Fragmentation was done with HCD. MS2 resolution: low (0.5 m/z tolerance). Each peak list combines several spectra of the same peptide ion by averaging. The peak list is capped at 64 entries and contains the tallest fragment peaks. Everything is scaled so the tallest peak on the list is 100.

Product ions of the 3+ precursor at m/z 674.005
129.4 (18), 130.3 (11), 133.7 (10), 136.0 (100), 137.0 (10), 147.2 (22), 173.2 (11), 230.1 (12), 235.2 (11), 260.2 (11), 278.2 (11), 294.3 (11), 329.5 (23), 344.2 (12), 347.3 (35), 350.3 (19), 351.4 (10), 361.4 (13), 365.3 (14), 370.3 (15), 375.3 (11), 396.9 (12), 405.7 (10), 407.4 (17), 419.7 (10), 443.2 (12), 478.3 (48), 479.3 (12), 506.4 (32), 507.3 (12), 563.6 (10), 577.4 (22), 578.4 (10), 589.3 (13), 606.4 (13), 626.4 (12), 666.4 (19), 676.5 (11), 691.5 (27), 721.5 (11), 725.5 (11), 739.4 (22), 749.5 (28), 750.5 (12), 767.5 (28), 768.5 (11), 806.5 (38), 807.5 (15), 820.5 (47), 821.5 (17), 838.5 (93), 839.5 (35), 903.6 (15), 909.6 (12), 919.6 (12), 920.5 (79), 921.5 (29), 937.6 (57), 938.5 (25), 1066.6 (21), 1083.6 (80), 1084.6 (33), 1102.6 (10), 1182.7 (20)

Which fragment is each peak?
136.0 imm Y, 147.2 y1+, 260.2 y2+, 347.3 y3+, 350.3 b3+, 407.4 b4+, 419.7 b8++, 478.3 y4+, 479.3 y4+ iso1, 506.4 b5+, 507.3 b5+ iso1, 577.4 y5+, 578.4 y5+ iso1, 666.4 b6+, 691.5 y6+, 739.4 a7+, 767.5 b7+, 768.5 b7+ iso1, 806.5 y7+, 820.5 b8-H2O+, 821.5 b8-H2O+ iso1, 838.5 b8+, 839.5 b8+ iso1, 919.6 b9-H2O+, 920.5 y8+, 921.5 y8+ iso1, 937.6 b9+ or b17++, 1066.6 y9-NH3+, 1083.6 y9+, 1084.6 y9+ iso1, 1182.7 y10+

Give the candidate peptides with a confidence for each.
VLHGVC[Carbamidomethyl]TAVYNDNVMSIK
Assignment confidence: confident, 99%

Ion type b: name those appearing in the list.
b3, b4, b5, b6, b7 and b8.

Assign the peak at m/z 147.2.
For m/z 147.2, the assignment is y1+: the last residue (K), charge 1+.

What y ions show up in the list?
y1, y2, y3, y4, y5, y6, y7, y8, y9 and y10.